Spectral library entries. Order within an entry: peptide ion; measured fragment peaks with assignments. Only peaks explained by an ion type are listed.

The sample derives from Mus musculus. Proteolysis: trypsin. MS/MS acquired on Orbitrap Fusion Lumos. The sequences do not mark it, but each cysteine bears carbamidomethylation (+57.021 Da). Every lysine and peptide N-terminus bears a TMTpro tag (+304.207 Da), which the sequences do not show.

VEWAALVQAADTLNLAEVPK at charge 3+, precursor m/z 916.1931
159.091 <4> = imm W
217.082 <4> = int(DT)
228.134 <11> = int(VQ)
299.171 <8> = int(VQA)
305.214 <25> = cleaved tag
329.180 <3> = int(TLN)
341.218 <4> = int(LVQ)
404.282 <13> = b_1
451.319 <80> = y_1
533.324 <10> = b_2
548.372 <100> = y_2
647.440 <7> = y_3
719.403 <13> = b_3
790.441 <39> = b_4
847.517 <8> = y_5
861.479 <86> = b_5
974.562 <69> = b_6
1073.629 <45> = b_7
1201.686 <10> = b_8
1272.724 <20> = b_9
1900.048 <6> = b_15
Estimated confidence: 99%